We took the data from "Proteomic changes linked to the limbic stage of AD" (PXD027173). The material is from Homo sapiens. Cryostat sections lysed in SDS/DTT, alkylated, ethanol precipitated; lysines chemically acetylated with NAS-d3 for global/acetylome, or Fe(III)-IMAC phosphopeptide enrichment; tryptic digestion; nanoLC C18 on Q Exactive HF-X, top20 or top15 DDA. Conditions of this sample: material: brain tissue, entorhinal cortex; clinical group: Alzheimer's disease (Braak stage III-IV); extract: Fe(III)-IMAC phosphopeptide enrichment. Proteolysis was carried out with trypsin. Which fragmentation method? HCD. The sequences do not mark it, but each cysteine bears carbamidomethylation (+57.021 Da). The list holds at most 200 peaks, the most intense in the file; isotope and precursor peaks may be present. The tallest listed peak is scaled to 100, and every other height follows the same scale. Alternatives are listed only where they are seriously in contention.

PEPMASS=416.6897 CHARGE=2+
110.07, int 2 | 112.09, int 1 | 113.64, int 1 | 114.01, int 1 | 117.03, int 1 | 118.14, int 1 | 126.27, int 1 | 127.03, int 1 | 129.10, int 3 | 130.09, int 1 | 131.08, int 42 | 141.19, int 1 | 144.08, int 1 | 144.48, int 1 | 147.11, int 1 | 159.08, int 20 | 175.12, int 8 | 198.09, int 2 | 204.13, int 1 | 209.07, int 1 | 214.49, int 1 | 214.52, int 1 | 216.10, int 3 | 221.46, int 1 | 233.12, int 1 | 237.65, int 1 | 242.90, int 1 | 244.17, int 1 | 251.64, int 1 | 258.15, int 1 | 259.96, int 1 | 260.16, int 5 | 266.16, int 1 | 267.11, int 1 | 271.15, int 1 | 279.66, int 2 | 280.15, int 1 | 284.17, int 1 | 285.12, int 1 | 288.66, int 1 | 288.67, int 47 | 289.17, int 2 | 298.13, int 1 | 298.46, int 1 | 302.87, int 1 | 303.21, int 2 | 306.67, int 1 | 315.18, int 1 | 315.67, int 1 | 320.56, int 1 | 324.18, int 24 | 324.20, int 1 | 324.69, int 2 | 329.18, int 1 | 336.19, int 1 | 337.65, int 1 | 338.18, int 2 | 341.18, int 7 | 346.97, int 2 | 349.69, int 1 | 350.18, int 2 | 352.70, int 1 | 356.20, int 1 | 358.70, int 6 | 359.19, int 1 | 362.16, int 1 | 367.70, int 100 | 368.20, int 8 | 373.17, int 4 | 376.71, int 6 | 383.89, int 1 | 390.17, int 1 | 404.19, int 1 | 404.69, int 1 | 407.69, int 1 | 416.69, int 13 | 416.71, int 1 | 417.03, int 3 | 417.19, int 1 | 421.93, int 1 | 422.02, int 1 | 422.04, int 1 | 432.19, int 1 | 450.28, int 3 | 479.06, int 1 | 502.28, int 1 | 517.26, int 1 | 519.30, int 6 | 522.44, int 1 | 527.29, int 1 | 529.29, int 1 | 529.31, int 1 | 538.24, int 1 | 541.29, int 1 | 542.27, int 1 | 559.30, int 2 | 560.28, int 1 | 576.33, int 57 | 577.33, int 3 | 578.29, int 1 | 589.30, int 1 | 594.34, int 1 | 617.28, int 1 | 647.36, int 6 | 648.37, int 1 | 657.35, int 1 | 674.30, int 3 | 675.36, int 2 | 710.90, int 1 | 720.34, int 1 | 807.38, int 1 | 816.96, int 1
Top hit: SAGS[Phospho]FKR
Chance of being right: 99%
Close rivals: nothing close
Modifications: phosphorylation on S4
Chemical formula: C32H54N11O13P
Error: +1.0 ppm
Bond coverage: 6 of 6
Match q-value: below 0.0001
Identified fragments: Imm-R-NH3 at 112.09, a2 at 131.08, b2 at 159.08, y1 at 175.12, b3-H2O at 198.09, b3 at 216.10, y4-H3PO4²⁺ at 260.16, b4-H3PO4 at 285.12, y5-H3PO4²⁺ at 288.67, y5-H3PO4²⁺ 13C at 289.17, y2 at 303.21, y6-H3PO4²⁺ at 324.18, y6-H3PO4²⁺ 13C at 324.69, y5²⁺ at 337.65, precursor-H3PO4²⁺ at 367.70, precursor-H3PO4²⁺ 13C at 368.20, y6²⁺ at 373.17, precursor-H2O²⁺ at 407.69, precursor²⁺ at 416.69, precursor²⁺ 13C at 417.19, b5-H3PO4 at 432.19, y3 at 450.28, y4-H3PO4 at 519.30, b6-H3PO4 at 560.28, y5-H3PO4 at 576.33, y5-H3PO4 13C at 577.33, y4 at 617.28, y6-H3PO4 at 647.36, y6-H3PO4 13C at 648.37, y5 at 674.30